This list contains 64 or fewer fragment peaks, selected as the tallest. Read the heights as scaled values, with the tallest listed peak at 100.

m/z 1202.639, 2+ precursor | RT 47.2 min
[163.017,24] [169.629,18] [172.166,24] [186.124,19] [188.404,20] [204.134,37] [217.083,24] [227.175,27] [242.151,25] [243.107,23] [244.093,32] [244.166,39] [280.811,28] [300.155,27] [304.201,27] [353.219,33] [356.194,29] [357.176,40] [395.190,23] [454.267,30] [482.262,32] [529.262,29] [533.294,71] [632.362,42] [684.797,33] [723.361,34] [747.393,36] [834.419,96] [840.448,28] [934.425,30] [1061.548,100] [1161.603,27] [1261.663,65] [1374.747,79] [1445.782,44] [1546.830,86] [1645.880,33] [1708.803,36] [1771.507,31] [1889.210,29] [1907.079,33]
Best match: VAESLGTTVTALTVNISDVSELGK
Certainty: secure, 99%
Modified residues: none | Formula: C103H178N26O39 | Intensity explained: 51% | Protein: Electron transfer flavoprotein, alpha subunit (Fjoh_1473, A5FJW0) | Taxon: Flavobacterium johnsoniae | Residues whose order the peaks leave open: V1-E3, S4-V9, T13-V14, N15-I16, S20-L22, G23-K24
Peak identities:
| m/z | ion |
|---|---|
| 186.12 | y_2-H2O |
| 204.13 | y_2 |
| 217.08 | internal ES |
| 300.16 | b_3 |
| 482.26 | b_5-H2O |
| 533.29 | y_5 |
| 632.36 | y_6 |
| 747.39 | y_7 |
| 834.42 | y_8 |
| 840.45 | b_9-H2O |
| 1061.55 | y_10 |
| 1261.66 | y_12 |
| 1374.75 | y_13 |
| 1445.78 | y_14 |
| 1546.83 | y_15 |

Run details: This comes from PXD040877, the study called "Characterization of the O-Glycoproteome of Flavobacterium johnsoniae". Sample origin: Flavobacterium johnsoniae UW101. Conditions of this sample: strain: UW101; extract: SDS-PAGE gel bands, trypsin digest. The peptides come from proteins digested with trypsin. The instrument in this experiment was Orbitrap Fusion Lumos.